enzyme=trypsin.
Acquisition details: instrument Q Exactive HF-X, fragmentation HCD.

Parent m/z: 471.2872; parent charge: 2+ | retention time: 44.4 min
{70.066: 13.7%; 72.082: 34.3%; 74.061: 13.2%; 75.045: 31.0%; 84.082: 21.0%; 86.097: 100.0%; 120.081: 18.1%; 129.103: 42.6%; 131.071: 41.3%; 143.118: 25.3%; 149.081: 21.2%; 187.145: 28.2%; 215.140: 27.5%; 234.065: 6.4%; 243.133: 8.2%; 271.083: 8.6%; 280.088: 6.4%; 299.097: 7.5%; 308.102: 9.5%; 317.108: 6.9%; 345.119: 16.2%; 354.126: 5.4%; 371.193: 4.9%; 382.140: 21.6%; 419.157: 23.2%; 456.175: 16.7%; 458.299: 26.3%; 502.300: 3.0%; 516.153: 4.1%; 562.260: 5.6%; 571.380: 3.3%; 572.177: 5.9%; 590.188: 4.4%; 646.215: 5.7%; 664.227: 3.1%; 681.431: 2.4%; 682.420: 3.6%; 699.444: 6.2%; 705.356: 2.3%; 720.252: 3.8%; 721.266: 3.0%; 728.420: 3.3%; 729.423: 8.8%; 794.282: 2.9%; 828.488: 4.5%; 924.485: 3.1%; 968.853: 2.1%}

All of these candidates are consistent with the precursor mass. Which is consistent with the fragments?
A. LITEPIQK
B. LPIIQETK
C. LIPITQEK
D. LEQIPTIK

Answer D: LEQIPTIK. The b and y ion matches total 1 for A, 1 for B, 1 for C and 6 for D.

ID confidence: confident
Labelled peaks:
y4 458.299
y5 571.380
y6 699.444
y7 828.488
b2 243.133
b3 371.193
y1-H2O 129.103
y6-H2O 681.431
y6-NH3 682.420
a2 215.140
P immonium 70.066
T immonium 74.061
K-NH3 immonium 84.082
L/I immonium 86.097